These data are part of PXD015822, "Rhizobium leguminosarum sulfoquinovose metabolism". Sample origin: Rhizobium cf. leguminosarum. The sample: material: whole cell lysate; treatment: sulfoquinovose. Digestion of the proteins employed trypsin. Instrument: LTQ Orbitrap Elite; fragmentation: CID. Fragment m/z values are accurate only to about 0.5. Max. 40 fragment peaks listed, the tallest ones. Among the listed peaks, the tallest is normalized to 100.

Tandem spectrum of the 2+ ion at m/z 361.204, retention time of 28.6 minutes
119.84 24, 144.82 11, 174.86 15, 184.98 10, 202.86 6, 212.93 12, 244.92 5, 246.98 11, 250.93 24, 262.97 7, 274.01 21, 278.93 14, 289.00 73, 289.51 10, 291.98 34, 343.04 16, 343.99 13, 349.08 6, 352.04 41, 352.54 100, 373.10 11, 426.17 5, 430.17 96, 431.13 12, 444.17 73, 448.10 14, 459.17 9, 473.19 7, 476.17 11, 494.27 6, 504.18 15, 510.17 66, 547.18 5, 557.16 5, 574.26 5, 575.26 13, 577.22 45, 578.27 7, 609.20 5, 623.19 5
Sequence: SGFGVVR
Confidence: 98%
Alternative assignments: none in contention
PTMs: none | Backbone bonds with an ion: 5 of 6 | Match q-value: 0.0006 | Precursor neutral mass: 720.393 Da
Assignments: 174.86 y1, 373.10 y3, 430.17 y4, 577.22 y5, 289.00 y5(2+), 144.82 b2, 291.98 b3, 349.08 b4, 448.10 b5, 547.18 b6, 274.01 y2 or b3-18, 352.54 prec-18(2+), 119.84 immonium F, 431.13 y4+i, 578.27 y5+i